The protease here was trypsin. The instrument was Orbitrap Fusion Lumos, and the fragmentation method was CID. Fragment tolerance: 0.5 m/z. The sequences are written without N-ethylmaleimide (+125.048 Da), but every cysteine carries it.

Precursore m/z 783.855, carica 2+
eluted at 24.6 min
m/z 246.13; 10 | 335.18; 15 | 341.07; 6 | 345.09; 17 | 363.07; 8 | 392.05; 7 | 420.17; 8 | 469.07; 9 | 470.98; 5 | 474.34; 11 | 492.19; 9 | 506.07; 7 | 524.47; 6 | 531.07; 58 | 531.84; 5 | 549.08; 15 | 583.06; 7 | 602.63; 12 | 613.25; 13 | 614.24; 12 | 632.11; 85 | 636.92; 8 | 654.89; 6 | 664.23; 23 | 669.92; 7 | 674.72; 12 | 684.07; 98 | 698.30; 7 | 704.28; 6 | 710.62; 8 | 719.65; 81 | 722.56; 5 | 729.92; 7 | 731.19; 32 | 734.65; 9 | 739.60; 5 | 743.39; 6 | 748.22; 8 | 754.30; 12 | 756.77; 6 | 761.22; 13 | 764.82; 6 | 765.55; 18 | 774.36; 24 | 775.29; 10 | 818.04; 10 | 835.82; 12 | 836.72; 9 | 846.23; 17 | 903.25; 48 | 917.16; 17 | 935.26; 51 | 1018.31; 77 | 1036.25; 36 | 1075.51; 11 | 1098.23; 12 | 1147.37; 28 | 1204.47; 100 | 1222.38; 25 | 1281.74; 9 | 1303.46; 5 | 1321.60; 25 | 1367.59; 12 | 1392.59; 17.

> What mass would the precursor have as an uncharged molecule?
Take the m/z, subtract 1.00728, multiply what remains by 2, and you get 1565.695 Da.

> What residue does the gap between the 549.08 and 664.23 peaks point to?
gap=115.15; residue=aspartate (D); residue mass=115.03

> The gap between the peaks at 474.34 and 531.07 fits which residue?
The spacing of 56.73 matches glycine (G), whose residue mass is 57.02.

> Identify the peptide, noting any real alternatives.
GAAYGEDGDVTGEVAR (very strong, 99%)

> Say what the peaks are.
- 246.13: y2
- 345.09: y3
- 363.07: b4
- 392.05: a5
- 420.17: b5
- 474.34: y4
- 531.07: y5
- 549.08: b6
- 602.63: y12++
- 632.11: y6
- 664.23: b7
- 684.07: y13++
- 719.65: y14++
- 731.19: y7
- 818.04: b9-H2O
- 846.23: y8
- 903.25: y9
- 917.16: b10-H2O
- 935.26: b10
- 1018.31: y10
- 1036.25: b11
- 1147.37: y11
- 1204.47: y12
- 1222.38: b13
- 1303.46: b14-H2O
- 1321.60: b14
- 1367.59: y13
- 1392.59: b15

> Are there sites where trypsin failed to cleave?
None.

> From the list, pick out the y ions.
y2, y3, y4, y5, y6, y7, y8, y9, y10, y11, y12, y13 and y14.